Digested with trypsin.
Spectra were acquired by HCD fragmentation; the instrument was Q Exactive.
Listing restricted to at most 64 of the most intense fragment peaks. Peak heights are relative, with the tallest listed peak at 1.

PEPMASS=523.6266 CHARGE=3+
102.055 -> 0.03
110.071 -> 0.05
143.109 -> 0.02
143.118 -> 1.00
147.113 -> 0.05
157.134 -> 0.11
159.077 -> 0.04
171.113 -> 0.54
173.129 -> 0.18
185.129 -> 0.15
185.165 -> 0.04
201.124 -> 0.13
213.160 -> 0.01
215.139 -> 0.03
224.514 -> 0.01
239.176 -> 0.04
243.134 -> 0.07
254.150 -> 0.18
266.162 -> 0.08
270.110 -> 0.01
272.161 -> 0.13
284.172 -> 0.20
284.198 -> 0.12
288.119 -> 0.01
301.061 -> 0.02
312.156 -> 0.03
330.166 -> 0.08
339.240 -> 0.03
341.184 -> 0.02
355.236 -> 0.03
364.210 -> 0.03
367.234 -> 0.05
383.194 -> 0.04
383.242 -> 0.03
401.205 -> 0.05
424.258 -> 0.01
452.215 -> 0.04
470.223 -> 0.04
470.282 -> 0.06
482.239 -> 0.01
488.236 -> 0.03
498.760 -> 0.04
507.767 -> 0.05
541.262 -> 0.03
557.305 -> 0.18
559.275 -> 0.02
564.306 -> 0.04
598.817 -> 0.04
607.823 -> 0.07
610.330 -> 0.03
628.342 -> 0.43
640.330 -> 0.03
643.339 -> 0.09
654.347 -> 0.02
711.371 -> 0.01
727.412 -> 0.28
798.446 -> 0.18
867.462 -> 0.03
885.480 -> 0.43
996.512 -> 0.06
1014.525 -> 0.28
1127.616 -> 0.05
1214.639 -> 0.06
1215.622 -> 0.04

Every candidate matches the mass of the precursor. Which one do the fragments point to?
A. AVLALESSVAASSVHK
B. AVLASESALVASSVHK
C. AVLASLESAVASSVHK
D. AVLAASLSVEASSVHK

Chosen: C (AVLASLESAVASSVHK).

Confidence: very strong
Peaks accounted for: {"y1": 147.113, "y2": 284.172, "y3": 383.242, "y5": 557.305, "y6": 628.342, "y7": 727.412, "y7^2+": 364.210, "y8": 798.446, "y9": 885.480, "y10": 1014.525, "y10^2+": 507.767, "y11": 1127.616, "y11^2+": 564.306, "y12": 1214.639, "y12^2+": 607.823, "y13^2+": 643.339, "b2": 171.113, "b3": 284.198, "b4": 355.236, "y2-H2O": 266.162, "y6-H2O": 610.330, "y9-H2O": 867.462, "y10-H2O": 996.512, "y10-H2O^2+": 498.760, "y12-H2O^2+": 598.817, "b5-H2O": 424.258, "a2": 143.118, "internal-LA-CO": 157.134, "internal-AS": 159.077, "internal-SL-CO": 173.129, "internal-LA": 185.129, "internal-VL-CO": 185.165, "internal-SL": 201.124, "internal-VL": 213.160, "internal-LE-CO": 215.139, "internal-LE": 243.134, "internal-LAS-H2O": 254.150, "internal-ESA-H2O": 270.110, "internal-LAS": 272.161, "internal-ESA": 288.119, "internal-SLE-H2O": 312.156, "internal-SLE": 330.166, "internal-ASLE": 401.205, "immonium E": 102.055, "immonium H": 110.071}